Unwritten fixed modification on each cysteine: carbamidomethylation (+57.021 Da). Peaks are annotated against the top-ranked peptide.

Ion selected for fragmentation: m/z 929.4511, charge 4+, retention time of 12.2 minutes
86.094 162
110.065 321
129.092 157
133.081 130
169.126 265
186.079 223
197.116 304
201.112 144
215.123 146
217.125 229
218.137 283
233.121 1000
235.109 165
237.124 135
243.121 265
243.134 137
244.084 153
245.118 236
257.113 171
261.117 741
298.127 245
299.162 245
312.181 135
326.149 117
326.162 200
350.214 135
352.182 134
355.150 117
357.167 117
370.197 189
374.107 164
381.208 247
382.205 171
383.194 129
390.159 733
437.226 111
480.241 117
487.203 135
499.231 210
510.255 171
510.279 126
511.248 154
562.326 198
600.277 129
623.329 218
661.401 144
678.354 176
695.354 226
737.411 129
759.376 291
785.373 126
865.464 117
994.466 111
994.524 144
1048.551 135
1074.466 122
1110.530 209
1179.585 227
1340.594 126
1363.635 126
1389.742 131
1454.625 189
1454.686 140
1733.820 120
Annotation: 381.208 y3 +YAK, 510.255 y4 +E, 623.329 y5 +L, 865.464 y7 +EL, 994.524 y8 +E, 1340.594 y11 +CAD, 1454.625 y12 +N, 759.376 b7, 243.121 b2-H2O, 1179.585 b21-NH3^2, 86.094 imm. L/I
Best hit: M[+15.9949]LEIANAINEKDPLTIHVLENCADEELLEYAK
Posterior probability: 90%
PTMs: oxidation on M1
Elemental formula: C161H260N40O56S2
Monoisotopic mass: 3713.8168 Da
Error: -11.2 ppm
Matched intensity: 17%
Cleavages seen: 8 of 31
Source protein: Multifunctional fusion protein (rpoB, A0A387K382)
Order not shown by the fragments: M1-A7, I8-E20, C22-D24, E26-L27, Y30-K32

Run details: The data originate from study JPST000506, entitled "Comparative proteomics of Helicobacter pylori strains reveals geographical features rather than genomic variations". Conditions of this sample: organism: Helicobacter pylori. Digest: trypsin.